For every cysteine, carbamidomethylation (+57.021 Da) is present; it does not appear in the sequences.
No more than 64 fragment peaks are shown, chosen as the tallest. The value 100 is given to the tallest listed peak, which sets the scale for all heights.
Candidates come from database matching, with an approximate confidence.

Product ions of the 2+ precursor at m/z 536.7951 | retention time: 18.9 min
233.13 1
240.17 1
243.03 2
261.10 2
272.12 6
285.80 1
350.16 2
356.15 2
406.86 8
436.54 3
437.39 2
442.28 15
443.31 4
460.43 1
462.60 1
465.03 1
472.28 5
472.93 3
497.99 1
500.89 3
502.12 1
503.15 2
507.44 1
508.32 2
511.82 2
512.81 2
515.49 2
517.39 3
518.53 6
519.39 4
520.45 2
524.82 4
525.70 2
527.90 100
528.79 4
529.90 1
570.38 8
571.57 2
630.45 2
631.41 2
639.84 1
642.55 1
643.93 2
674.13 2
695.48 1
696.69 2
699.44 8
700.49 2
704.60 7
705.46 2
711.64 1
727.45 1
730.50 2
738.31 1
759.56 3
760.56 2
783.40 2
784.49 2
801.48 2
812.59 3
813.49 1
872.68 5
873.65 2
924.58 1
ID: EMIEKGIPR (99%)
Calculated monoisotopic mass: 1071.5747 Da
Error: +0.9 ppm
Intensity explained: 63%
Bonds covered: 6 of 8
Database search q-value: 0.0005
Protein match: Aminomethyltransferase (gcvT, P54378)
Protein positions: 289-297
Organism: Bacillus subtilis
Neutral mass: 1071.576 Da
Peptide ends: one end was not made by the enzyme
Explained peaks:
b2+ 261.10
y2+ 272.12
y7++ 406.86
y4+ 442.28
y4+ M+1 443.31
y8++ 472.28
b4+ 503.15
prec-H2O++ 527.90
y5+ 570.38
y5+ M+1 571.57
b5+ 631.41
y6+ 699.44
y6+ M+1 700.49
b7-NH3+ 784.49
b7+ 801.48
y7+ 812.59
y7+ M+1 813.49

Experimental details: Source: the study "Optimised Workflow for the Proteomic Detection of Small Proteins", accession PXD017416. The biological source of the sample is Bacillus subtilis subsp. subtilis str. 168. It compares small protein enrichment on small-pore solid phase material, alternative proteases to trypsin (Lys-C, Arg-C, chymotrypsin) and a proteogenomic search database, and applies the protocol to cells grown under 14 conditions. Digestion enzyme: trypsin. Fragmentation mode: CID. Fragment tolerance: 0.5 m/z.